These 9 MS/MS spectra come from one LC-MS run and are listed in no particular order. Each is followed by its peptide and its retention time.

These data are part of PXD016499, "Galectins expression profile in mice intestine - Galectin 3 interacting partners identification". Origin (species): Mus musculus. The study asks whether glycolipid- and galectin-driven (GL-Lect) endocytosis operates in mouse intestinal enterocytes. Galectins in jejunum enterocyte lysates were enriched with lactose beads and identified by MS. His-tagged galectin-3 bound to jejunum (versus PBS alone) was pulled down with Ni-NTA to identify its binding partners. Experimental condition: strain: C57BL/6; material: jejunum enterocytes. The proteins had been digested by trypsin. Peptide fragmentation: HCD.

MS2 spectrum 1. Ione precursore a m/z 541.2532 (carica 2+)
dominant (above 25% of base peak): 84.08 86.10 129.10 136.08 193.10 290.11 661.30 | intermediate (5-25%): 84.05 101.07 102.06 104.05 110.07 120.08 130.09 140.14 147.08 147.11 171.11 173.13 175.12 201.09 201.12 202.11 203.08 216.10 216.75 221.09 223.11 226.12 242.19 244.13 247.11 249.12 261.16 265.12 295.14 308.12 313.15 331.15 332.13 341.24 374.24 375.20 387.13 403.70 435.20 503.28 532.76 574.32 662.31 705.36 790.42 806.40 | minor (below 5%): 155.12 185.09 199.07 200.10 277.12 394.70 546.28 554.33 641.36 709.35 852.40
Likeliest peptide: GYSIPEC(cam)QK
Probability correct: 0.99
Peak identities:
- 147.11: y1 +K
- 435.20: y3 +C(cam)Q
- 661.30: y5 +PE
- 331.15: y5^2
- 221.09: b2 +GY
- 308.12: b3 +S
- 129.10: y1-18
- 130.09: y1-17
- 203.08: b2-18
- 290.11: b3-18
- 193.10: a2
- 387.13: internal-PEC(cam)
- 84.05: imm. E-18
- 84.08: imm. K-17
- 86.10: imm. L/I
- 101.07: imm. Q
- 102.06: imm. E
- 136.08: imm. Y
Retention time: 34.4 min

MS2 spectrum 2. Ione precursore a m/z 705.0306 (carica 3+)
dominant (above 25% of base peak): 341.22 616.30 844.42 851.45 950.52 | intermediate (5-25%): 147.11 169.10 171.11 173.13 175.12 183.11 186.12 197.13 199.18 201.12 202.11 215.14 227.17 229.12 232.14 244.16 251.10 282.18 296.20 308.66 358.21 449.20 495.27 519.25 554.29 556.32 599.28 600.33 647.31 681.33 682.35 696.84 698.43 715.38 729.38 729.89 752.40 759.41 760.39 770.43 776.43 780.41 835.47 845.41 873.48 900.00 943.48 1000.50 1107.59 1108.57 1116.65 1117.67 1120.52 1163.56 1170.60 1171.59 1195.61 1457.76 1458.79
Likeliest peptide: LLHMADVAVYGVEVPGTEGR
Probability correct: 0.99
Peak identities:
- 175.12: y1 +R
- 232.14: y2 +G
- 519.25: y5 +GTE
- 616.30: y6 +P
- 308.66: y6^2
- 715.38: y7 +V
- 844.42: y8 +E
- 943.48: y9 +V
- 1000.50: y10 +G
- 1163.56: y11 +Y
- 227.17: b2 +LL
- 495.27: b4 +HM
- 681.33: b6 +AD
- 780.41: b7 +V
- 851.45: b8 +A
- 950.52: b9 +V
- 1170.60: b11 +YG
- 599.28: y6-17
- 199.18: a2
- 171.11: internal-VA
- 197.13: internal-VP
- 201.12: internal-VE-28
- 229.12: internal-VE
- 449.20: internal-YGVE
Retention time: 73.6 min

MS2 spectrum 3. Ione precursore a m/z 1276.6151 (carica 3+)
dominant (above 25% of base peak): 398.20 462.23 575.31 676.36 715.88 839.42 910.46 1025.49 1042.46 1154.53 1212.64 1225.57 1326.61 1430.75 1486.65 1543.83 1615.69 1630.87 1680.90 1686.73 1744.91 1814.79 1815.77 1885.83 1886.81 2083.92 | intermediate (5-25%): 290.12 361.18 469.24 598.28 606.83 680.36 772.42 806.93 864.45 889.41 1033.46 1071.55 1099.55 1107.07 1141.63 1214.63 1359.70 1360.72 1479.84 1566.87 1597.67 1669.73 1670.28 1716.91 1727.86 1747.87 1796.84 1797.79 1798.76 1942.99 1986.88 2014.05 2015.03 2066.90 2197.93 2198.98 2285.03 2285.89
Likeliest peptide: AM(ox)ASINERPIIFALSNPTAQAEC(cam)TAEDAYTLTEGR
Probability correct: 0.99
Peak identities:
- 361.18: y3 +EGR
- 462.23: y4 +T
- 575.31: y5 +L
- 676.36: y6 +T
- 839.42: y7 +Y
- 910.46: y8 +A
- 1025.49: y9 +D
- 1154.53: y10 +E
- 1225.57: y11 +A
- 1326.61: y12 +T
- 1486.65: y13 +C(cam)
- 1615.69: y14 +E
- 1686.73: y15 +A
- 1814.79: y16 +Q
- 1885.83: y17 +A
- 1986.88: y18 +T
- 2083.92: y19 +P
- 1042.46: y19^2
- 290.12: b3 +AM(ox)A
- 889.41: b8
- 1099.55: b10 +PI
- 1212.64: b11 +I
- 606.83: b11^2
- 1359.70: b12 +F
- 680.36: b12^2
- 1430.75: b13 +A
- 715.88: b13^2
- 1543.83: b14 +L
- 772.42: b14^2
- 1630.87: b15 +S
- 1744.91: b16 +N
- 1942.99: b18 +PT
- 2014.05: b19 +A
- 1071.55: b20^2 +Q
- 1107.07: b21^2 +A
- 1597.67: y14-18
- 2066.90: y19-17
- 1033.46: y19-18^2
- 1479.84: b14-64
- 1566.87: b15-64
- 806.93: b15-18^2
- 1680.90: b16-64
- 1727.86: b16-17
- 864.45: b16-17^2
- 1716.91: a16
- 398.20: internal-PTAQ
- 469.24: internal-PTAQA
- 598.28: internal-PTAQAE
Retention time: 88.2 min

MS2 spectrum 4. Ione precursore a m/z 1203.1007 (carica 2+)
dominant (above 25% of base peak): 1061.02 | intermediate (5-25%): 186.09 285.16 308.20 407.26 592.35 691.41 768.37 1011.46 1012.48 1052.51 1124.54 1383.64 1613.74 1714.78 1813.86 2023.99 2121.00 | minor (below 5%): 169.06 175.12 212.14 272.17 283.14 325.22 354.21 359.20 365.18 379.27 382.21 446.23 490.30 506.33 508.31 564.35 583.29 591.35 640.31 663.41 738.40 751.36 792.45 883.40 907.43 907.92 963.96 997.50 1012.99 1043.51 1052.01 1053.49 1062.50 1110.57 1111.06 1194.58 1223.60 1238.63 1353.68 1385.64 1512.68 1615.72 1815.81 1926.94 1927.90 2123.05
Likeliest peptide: GQVPPLVTTEC(cam)VIQDQGHSSPR
Probability correct: 0.99
Peak identities:
- 175.12: y1 +R
- 272.17: y2 +P
- 359.20: y3 +S
- 446.23: y4 +S
- 583.29: y5 +H
- 640.31: y6 +G
- 768.37: y7 +Q
- 883.40: y8 +D
- 1011.46: y9 +Q
- 1124.54: y10 +I
- 1223.60: y11 +V
- 1383.64: y12 +C(cam)
- 1512.68: y13 +E
- 1613.74: y14 +T
- 1714.78: y15 +T
- 1813.86: y16 +V
- 907.43: y16^2
- 1926.94: y17 +L
- 963.96: y17^2
- 2023.99: y18 +P
- 1061.02: y19^2 +P
- 186.09: b2 +GQ
- 285.16: b3 +V
- 382.21: b4 +P
- 592.35: b6 +PL
- 691.41: b7 +V
- 792.45: b8 +T
- 1052.01: y19-18^2
- 1052.51: y19-17^2
- 169.06: b2-17
- 365.18: b4-17
- 354.21: a4
- 564.35: a6
- 663.41: a7
- 1194.58: parent-17^2
- 308.20: internal-PPL
- 407.26: internal-VPPL
- 508.31: internal-PPLVT
Retention time: 58.2 min

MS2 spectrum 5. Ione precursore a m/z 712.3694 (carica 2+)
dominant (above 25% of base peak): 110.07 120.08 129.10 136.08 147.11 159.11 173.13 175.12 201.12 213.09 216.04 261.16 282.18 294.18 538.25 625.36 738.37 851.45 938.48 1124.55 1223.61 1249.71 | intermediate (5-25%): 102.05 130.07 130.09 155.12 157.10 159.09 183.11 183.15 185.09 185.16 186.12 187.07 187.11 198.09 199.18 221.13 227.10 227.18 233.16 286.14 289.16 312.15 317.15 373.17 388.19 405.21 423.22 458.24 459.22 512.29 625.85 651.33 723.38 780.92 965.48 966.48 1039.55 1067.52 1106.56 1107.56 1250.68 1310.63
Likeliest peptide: LSVGESISLDEFK
Probability correct: 0.99
Peak identities:
- 147.11: y1 +K
- 294.18: y2 +F
- 423.22: y3 +E
- 538.25: y4 +D
- 651.33: y5 +L
- 738.37: y6 +S
- 851.45: y7 +I
- 938.48: y8 +S
- 1067.52: y9 +E
- 1124.55: y10 +G
- 1223.61: y11 +V
- 201.12: b2 +LS
- 129.10: y1-18
- 130.09: y1-17
- 405.21: y3-18
- 183.11: b2-18
- 282.18: b3-18
- 173.13: a2
- 157.10: internal-VG
- 159.11: internal-SV-28
- 187.07: internal-GE
- 187.11: internal-SV
- 286.14: internal-VGE
- 373.17: internal-SVGE
- 102.05: imm. E
- 120.08: imm. F
Retention time: 74.2 min

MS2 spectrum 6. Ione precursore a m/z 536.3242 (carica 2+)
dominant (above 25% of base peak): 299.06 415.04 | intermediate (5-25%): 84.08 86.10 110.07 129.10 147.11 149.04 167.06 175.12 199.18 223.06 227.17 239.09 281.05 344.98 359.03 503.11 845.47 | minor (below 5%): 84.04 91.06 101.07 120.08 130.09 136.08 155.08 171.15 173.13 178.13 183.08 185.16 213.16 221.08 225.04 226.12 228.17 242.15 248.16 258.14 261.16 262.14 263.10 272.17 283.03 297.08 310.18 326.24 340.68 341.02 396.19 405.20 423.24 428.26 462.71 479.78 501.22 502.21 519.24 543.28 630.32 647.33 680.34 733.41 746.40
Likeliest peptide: LIVVKQEDK
Probability correct: 0.99
Peak identities:
- 147.11: y1 +K
- 262.14: y2 +D
- 519.24: y4 +QE
- 647.33: y5 +K
- 746.40: y6 +V
- 845.47: y7 +V
- 423.24: y7^2
- 479.78: y8^2 +I
- 227.17: b2 +LI
- 326.24: b3 +V
- 129.10: y1-18
- 130.09: y1-17
- 502.21: y4-17
- 199.18: a2
- 84.04: imm. E-18
- 84.08: imm. K-17
- 86.10: imm. L/I
- 101.07: imm. Q
Retention time: 25.7 min

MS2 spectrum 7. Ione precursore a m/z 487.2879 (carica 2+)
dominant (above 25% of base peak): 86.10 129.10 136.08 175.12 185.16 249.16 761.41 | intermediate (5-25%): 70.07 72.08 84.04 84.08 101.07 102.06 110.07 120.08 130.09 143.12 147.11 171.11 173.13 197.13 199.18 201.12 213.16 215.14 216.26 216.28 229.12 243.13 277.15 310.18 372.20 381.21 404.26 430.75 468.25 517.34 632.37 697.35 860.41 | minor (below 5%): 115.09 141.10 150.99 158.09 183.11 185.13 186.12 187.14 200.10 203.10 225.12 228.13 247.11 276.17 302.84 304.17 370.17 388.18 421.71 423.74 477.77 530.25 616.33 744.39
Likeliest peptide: LVEDLKTR
Probability correct: 0.99
Peak identities:
- 175.12: y1 +R
- 276.17: y2 +T
- 404.26: y3 +K
- 517.34: y4 +L
- 632.37: y5 +D
- 761.41: y6 +E
- 381.21: y6^2
- 430.75: y7^2 +V
- 213.16: b2 +LV
- 158.09: y1-17
- 744.39: y6-17
- 372.20: y6-18^2
- 185.16: a2
- 201.12: internal-VE-28
- 229.12: internal-VE
- 72.08: imm. V
- 84.04: imm. E-18
- 84.08: imm. K-17
- 86.10: imm. L/I
- 102.06: imm. E
Retention time: 27.8 min

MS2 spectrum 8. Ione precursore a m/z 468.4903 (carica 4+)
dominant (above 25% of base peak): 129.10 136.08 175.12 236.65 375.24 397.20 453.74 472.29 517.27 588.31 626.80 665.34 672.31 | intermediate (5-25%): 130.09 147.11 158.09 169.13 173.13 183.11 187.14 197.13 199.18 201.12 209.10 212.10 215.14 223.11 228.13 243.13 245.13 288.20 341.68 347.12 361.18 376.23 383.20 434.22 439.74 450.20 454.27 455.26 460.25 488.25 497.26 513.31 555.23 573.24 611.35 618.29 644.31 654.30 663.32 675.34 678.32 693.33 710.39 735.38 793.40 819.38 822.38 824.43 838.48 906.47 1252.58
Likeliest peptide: IEREHQISSGDFPSLR
Probability correct: 0.99
Peak identities:
- 175.12: y1 +R
- 288.20: y2 +L
- 375.24: y3 +S
- 472.29: y4 +P
- 236.65: y4^2
- 243.13: b2 +IE
- 665.34: b5 +REH
- 793.40: b6 +Q
- 397.20: b6^2
- 906.47: b7 +I
- 453.74: b7^2
- 497.26: b8^2 +S
- 1252.58: b11 +SGD
- 626.80: b11^2
- 158.09: y1-17
- 454.27: y4-18
- 455.26: y4-17
- 228.13: y4-17^2
- 488.25: b8-18^2
- 618.29: b11-17^2
- 215.14: a2
- 173.13: internal-IS-28
- 183.11: internal-IS-18
- 201.12: internal-IS
- 347.12: internal-SSGD
Retention time: 43.3 min

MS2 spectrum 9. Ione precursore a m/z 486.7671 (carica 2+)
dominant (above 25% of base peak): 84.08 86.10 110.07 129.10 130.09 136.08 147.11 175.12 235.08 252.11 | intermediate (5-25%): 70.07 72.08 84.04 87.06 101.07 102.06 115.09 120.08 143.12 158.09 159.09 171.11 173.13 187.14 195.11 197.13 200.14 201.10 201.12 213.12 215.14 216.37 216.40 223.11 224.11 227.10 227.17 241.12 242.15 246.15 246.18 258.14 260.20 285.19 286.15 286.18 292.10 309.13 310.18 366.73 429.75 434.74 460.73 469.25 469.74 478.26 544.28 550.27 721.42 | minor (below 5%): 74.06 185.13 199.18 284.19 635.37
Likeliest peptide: NHGIAGLYK
Probability correct: 0.99
Peak identities:
- 147.11: y1 +K
- 310.18: y2 +Y
- 721.42: y7
- 429.75: y8^2 +H
- 252.11: b2 +NH
- 309.13: b3 +G
- 550.27: b6 +IAG
- 129.10: y1-18
- 130.09: y1-17
- 235.08: b2-17
- 292.10: b3-17
- 87.06: a1
- 224.11: a2
- 478.26: parent-17^2
- 143.12: internal-GI-28
- 171.11: internal-GI
- 185.13: internal-IA
- 242.15: internal-GIA
- 84.08: imm. K-17
- 86.10: imm. L/I
- 110.07: imm. H
- 136.08: imm. Y
Retention time: 28.8 min